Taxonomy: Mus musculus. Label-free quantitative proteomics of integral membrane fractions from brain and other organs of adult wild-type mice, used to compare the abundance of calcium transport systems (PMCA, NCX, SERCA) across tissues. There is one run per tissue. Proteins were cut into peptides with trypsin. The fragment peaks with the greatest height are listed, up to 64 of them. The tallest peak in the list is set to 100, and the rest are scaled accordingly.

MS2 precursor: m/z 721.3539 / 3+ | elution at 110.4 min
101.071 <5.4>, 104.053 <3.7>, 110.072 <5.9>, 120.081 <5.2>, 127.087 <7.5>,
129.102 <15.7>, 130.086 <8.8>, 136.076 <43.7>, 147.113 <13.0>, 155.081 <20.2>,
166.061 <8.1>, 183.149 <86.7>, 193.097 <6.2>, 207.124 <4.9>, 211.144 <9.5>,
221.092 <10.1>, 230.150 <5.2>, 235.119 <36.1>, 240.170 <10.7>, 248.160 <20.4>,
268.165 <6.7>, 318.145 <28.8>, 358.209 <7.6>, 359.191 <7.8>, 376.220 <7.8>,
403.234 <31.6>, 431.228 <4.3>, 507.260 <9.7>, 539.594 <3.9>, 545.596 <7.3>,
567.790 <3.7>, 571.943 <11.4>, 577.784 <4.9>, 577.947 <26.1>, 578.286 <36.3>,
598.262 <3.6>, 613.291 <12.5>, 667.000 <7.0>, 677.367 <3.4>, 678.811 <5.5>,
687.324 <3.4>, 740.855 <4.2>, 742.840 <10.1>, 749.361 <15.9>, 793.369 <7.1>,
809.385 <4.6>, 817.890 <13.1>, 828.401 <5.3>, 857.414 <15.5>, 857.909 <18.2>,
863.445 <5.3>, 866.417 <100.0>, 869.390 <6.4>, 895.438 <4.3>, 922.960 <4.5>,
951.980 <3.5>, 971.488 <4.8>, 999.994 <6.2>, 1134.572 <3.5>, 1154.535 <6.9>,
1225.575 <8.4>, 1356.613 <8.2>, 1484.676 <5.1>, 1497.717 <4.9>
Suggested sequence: YGPIPHTFDRDWVAMQTK
Posterior probability: 0.99
Runners-up: none
Modifications: none | Elemental formula: C99H144N26O27S | Mass error: -0.8 ppm | Bonds covered: 13 of 17 | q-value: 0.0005 | Organism: Mus musculus | Cleavage: one end was not made by the enzyme | Order taken from the database: T7-D9, R10-D11, V13-A14
Assigned peaks:
ion	m/z
y1	147.113
y2	248.160
y3	376.220
y4	507.260
y6	677.367
y7	863.445
y9	1134.572
y9(2+)	567.790
y12	1497.717
y12(2+)	749.361
y13(2+)	817.890
y14(2+)	866.417
y15(2+)	922.960
y16(2+)	971.488
y17(2+)	999.994
y17(3+)	667.000
b2	221.092
b3	318.145
b4	431.228
b14(2+)	828.401
y1-H2O	129.102
y1-NH3	130.086
y2-H2O	230.150
y3-H2O	358.209
y3-NH3	359.191
y13-NH3(2+)	809.385
y14-H2O(2+)	857.414
y14-NH3(2+)	857.909
b8-H2O	895.438
a2	193.097
a4	403.234
int(GP-CO)	127.087
int(GP)	155.081
int(PI-CO)	183.149
int(PH-CO)	207.124
int(PI)	211.144
int(PH)	235.119
int(GPI)	268.165
int(PHTFD)	598.262
Imm-Q	101.071
Imm-M	104.053
Imm-H	110.072
Imm-F	120.081
Imm-Y	136.076